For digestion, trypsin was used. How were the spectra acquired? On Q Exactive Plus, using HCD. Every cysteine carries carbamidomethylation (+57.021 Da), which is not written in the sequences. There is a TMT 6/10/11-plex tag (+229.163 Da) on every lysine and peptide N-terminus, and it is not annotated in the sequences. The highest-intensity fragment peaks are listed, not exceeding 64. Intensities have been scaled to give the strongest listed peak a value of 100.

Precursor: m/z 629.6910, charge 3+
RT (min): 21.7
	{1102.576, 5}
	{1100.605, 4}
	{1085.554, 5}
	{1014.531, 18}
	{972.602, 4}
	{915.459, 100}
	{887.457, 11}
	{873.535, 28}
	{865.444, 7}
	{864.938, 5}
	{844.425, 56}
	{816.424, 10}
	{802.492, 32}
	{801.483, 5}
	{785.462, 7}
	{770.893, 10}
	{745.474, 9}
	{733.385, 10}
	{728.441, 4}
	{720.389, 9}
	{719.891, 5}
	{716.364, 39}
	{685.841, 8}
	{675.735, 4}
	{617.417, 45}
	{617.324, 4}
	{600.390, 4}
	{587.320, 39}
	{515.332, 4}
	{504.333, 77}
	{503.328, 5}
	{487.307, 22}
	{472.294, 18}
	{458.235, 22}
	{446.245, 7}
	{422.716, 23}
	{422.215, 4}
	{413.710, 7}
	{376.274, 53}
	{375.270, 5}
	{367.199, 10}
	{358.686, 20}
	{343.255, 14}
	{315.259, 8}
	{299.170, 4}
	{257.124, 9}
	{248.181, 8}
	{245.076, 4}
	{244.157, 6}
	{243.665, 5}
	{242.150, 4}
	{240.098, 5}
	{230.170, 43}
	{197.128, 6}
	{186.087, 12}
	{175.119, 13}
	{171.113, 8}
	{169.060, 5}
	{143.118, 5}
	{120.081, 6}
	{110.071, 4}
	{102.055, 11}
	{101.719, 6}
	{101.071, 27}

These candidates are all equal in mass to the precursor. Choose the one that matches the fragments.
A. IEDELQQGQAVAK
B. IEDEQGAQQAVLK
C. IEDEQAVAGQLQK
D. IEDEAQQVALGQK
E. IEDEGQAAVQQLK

C, which is IEDEQAVAGQLQK. How many b and y ions match? 9 for A, 6 for B, 15 for C, 9 for D and 7 for E.

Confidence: 0.99
Fragment annotation:
915.459 → b6
504.333 → y2
844.425 → b5
376.274 → y1
617.417 → y3
230.170 → cleaved tag
716.364 → b4
587.320 → b3
802.492 → y5
873.535 → y6
101.071 → immonium Q
487.307 → y2-17
472.294 → b2
1014.531 → b7
343.255 → b1
186.087 → internal GQ
102.055 → immonium E
816.424 → a5
257.124 → internal AGQ
745.474 → y4
315.259 → a1
171.113 → internal AV
785.462 → y5-17
244.157 → y2-17^2
143.118 → internal AV-28
1085.554 → b8
245.076 → internal ED
299.170 → internal QAV
728.441 → y4-17
242.150 → internal QL
600.390 → y3-17
972.602 → y7